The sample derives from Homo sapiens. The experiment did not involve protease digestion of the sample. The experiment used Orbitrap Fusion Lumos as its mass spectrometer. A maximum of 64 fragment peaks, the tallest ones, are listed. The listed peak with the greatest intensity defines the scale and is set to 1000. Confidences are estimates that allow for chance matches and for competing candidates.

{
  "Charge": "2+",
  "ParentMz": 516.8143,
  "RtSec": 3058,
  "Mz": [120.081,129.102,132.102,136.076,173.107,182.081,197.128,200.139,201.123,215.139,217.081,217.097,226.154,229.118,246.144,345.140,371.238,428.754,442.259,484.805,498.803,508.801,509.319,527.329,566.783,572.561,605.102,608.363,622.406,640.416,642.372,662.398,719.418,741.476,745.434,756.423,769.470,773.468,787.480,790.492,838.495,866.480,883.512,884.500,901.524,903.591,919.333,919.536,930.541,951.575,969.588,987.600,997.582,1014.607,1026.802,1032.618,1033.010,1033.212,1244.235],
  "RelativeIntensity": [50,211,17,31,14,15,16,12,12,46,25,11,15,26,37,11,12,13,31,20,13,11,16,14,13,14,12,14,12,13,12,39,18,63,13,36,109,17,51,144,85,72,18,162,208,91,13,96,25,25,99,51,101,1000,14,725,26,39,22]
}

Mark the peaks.
y1 +L at 132.10, y2 +N at 246.14, y5 +RLF at 662.40, y6 +K at 790.49, b4 at 527.33, b5 +L at 640.42, b6 +F at 787.48, b7 +N at 901.52, y2-17 at 229.12, y6-17 at 773.47, b4-18 at 509.32, b5-18 at 622.41, b6-18 at 769.47, b7-18 at 883.51, b7-17 at 884.50, b7-18^2 at 442.26, a2 at 215.14, parent at 1032.62, immonium F at 120.08

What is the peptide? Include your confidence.
1) ELKRLFNL, 99%

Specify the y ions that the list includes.
y1, y2, y5 and y6.